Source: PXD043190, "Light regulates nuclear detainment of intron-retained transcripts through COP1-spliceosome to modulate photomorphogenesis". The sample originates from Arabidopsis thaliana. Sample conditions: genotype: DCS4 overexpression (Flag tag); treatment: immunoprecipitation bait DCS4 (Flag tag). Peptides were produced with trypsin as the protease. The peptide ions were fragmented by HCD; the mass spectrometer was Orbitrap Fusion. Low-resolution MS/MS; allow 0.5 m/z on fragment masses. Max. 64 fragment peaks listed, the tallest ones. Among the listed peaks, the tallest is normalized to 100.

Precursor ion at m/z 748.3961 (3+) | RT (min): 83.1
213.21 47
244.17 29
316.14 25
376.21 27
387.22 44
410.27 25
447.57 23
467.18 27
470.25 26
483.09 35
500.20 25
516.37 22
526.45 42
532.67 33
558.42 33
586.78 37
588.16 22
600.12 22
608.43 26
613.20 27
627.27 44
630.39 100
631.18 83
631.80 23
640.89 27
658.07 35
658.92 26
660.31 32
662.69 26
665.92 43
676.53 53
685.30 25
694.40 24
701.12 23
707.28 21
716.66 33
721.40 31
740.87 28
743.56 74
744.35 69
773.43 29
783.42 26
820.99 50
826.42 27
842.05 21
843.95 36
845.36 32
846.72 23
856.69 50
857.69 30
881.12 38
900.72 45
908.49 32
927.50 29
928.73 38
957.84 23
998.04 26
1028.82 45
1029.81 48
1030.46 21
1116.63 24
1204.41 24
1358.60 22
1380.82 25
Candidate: ESVAESGALEEITALLSRPSLA (prob. 99%)
Formula: C96H163N25O36
Mass error: -1.2 ppm
Intensity explained: 29%
Cleavages seen: 9 of 21
Observed mass: 2242.166 Da
Specificity: one end was not made by the enzyme
Order not fixed by the main ion series: E1-V3, A4-E5, A8-I12, S17-A22
Peak identities: 316.14 = b3 | 387.22 = y4 or b4 | 516.37 = b5 | 608.43 = b12^2 | 630.39 = y6 | 660.31 = b7 | 685.30 = b14-18^2 | 694.40 = b14^2 | 743.56 = y7 | 820.99 = y16^2 | 826.42 = b9-18 | 842.05 = b17-18^2 | 856.69 = y8 | 857.69 = y8+i | 927.50 = y9 | 1028.82 = y10